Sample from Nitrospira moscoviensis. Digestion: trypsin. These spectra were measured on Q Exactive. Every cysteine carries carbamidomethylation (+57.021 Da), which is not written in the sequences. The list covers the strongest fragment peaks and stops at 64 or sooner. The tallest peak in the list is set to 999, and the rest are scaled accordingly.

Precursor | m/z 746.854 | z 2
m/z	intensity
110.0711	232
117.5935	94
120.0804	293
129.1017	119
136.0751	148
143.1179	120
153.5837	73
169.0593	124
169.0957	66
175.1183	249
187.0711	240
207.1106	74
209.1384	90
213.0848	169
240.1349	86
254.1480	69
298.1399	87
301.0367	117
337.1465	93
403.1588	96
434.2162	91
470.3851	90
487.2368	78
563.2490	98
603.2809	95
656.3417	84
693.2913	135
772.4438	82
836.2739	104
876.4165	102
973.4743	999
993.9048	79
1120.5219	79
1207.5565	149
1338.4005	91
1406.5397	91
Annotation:
175.1183  y(1) +R
434.2162  y(3) +VC
876.4165  y(7)
973.4743  y(8) +P
487.2368  y(8)++
1207.5565  y(10) +SF
187.0711  b(2) +EG
169.0593  b(2)-H2O
298.1399  PEA internal
120.0804  F immonium
Possible sequences:
- EGVSFPEALEVCR [99%]
Modified residues: only the fixed ones; Theoretical neutral mass: 1491.7028 Da; Matched intensity: 47%; Bond coverage: 6 of 12; Observed mass: 1491.693 Da; Residues whose order the peaks leave open: E1-G2, S4-F5, E7-E10, V11-C12